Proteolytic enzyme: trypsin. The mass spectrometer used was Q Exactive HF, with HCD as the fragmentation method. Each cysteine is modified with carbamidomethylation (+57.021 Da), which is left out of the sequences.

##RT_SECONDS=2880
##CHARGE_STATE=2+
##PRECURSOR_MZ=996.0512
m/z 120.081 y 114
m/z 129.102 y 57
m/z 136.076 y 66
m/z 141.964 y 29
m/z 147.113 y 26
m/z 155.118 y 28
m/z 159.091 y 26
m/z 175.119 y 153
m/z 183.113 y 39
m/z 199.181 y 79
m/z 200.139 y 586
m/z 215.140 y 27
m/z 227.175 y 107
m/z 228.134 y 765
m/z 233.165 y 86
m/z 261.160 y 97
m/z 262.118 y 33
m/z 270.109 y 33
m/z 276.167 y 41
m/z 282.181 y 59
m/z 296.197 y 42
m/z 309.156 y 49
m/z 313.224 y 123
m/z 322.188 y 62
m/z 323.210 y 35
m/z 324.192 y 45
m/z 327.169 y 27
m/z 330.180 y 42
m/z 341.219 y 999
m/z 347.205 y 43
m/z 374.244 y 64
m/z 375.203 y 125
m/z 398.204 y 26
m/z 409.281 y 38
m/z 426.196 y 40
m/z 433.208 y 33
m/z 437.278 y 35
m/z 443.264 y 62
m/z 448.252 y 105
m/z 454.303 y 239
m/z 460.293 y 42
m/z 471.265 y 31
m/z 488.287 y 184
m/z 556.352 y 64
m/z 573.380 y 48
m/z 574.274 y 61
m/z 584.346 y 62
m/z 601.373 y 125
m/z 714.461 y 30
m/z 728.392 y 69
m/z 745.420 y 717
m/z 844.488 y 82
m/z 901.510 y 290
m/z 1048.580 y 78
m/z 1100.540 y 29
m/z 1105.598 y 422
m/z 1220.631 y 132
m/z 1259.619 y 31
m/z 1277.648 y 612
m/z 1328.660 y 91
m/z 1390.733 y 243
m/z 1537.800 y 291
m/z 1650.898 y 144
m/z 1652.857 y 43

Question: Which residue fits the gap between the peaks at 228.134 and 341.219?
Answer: Delta = 113.085; match: leucine or isoleucine (L/I) (residue mass 113.084).

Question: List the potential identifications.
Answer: {"NLIIFLGDGFGVPSITATR": "99%"}

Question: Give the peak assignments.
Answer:
175.119  y1
276.167  y2
347.205  y3
448.252  y4
745.420  y7
844.488  y8
901.510  y9
1048.580  y10
1105.598  y11
1220.631  y12
1277.648  y13
1390.733  y14
1537.800  y15
1650.898  y16
228.134  b2
341.219  b3
454.303  b4
601.373  b5
714.461  b6
330.180  y3-NH3
728.392  y7-NH3
323.210  b3-H2O
324.192  b3-NH3
437.278  b4-NH3
584.346  b5-NH3
200.139  a2
313.224  a3
573.380  a5
199.181  int LI-CO
215.140  int IT
227.175  int LI
233.165  int IF-CO
261.160  int IF
262.118  int GFG
374.244  int IIF
433.208  int FLGD
120.081  imm(F)